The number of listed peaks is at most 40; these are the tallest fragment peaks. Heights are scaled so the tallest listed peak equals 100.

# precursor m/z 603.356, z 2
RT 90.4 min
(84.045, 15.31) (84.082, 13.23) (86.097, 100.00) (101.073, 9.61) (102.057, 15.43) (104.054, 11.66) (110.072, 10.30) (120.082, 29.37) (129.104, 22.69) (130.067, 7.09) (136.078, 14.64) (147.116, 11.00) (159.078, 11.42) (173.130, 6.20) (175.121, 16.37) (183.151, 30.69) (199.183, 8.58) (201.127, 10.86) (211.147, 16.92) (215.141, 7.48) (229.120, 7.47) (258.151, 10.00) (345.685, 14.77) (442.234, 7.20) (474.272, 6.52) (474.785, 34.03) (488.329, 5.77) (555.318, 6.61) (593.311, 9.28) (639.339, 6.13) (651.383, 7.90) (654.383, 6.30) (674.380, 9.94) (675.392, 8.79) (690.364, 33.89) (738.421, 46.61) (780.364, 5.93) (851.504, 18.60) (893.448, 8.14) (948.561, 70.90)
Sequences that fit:
* TGVPLSYLLSR, 99%
Modified residues: none
Backbone bonds with an ion: 7 of 10
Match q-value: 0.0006
Protein: DNA polymerase delta catalytic subunit (POLD1, P28340)
Position in protein: 539-549
Precursor neutral mass: 1204.697 Da
Termini: one end was not made by the enzyme
Residues whose order the peaks leave open: T1-G2, L8-S10
Explained peaks: y1 (175.121), y4 (488.329), y5 (651.383), y6 (738.421), y7 (851.504), y8 (948.561), y8^2+ (474.785), b2 (159.078), b3 (258.151), b6 (555.318), internal LS-CO (173.130), internal PL-CO (183.151), internal LS (201.127), internal PL (211.147), Imm-L/I (86.097), Imm-Y (136.078)

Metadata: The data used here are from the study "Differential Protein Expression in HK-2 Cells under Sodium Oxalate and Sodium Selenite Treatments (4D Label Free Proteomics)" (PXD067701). Derived from Homo sapiens. Recorded for this sample: strain: HK-2; material: cells. The digestion used trypsin. Instrument and fragmentation method: Q Exactive, HCD.